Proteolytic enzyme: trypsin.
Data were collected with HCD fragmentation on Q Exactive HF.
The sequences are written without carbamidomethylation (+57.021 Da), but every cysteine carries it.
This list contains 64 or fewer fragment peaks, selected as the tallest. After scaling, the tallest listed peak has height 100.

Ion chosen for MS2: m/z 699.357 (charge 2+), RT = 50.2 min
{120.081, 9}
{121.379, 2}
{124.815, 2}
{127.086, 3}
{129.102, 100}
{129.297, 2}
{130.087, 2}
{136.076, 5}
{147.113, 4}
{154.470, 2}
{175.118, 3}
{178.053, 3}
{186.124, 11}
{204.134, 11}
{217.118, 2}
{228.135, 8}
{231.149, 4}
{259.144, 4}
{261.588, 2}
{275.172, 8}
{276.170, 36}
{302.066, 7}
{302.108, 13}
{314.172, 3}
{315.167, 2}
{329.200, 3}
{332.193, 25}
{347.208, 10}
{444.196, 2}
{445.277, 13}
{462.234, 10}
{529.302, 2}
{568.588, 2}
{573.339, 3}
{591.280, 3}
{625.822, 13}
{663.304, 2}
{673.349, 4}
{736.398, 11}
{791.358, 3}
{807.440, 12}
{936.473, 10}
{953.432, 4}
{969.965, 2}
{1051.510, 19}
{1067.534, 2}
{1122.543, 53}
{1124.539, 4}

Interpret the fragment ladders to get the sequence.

From precursor m/z 699.357 and charge 2+, the neutral mass comes to 1396.699 Da.

y ladder, read from the C-terminal end, beginning with water plus a proton (19.018):
y1 147.113: +128.095 = K
y2 204.134: +57.021 = G
y3 275.172: +71.038 = A
y4 332.193: +57.021 = G
y5 445.277: +113.084 = L/I
y6 573.339: +128.062 = Q
y7 736.398: +163.059 = Y
y8 807.440: +71.042 = A
y9 936.473: +129.033 = E
y10 1051.510: +115.037 = D
y11 1122.543: +71.033 = A
How far from the last y ion to MH+? 275.16 = a gap that may be F + K (this step gives no order)

b series, read from the N-terminus, beginning at a proton (1.007):
b2 276.170: +275.163 = a gap that may be F + K (this step gives no order)
b3 347.208: +71.038 = A
b4 462.234: +115.026 = D
b5 591.280: +129.046 = E
b(n) 953.432: +362.152 = an open gap

Sequence with mass gaps: <gap 275.163>ADEAYQLGAGK. I and L are not distinguished.

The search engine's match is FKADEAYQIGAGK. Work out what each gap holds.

The gap of 275.163 is FK, calculated 275.163.
Its calculated mass is 1396.699 Da, and the precursor gives 1396.699.

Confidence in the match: 99%
Interpreted peaks: 147.113 -> y1; 204.134 -> y2; 275.172 -> y3; 332.193 -> y4; 445.277 -> y5; 573.339 -> y6; 736.398 -> y7; 807.440 -> y8; 936.473 -> y9; 1051.510 -> y10; 1122.543 -> y11; 625.822 -> y12 2+; 276.170 -> b2; 347.208 -> b3; 462.234 -> b4; 591.280 -> b5; 953.432 -> b8; 129.102 -> y1-H2O; 130.087 -> y1-NH3; 186.124 -> y2-H2O; 315.167 -> y4-NH3; 259.144 -> b2-NH3; 329.200 -> b3-H2O; 120.081 -> imm F; 136.076 -> imm Y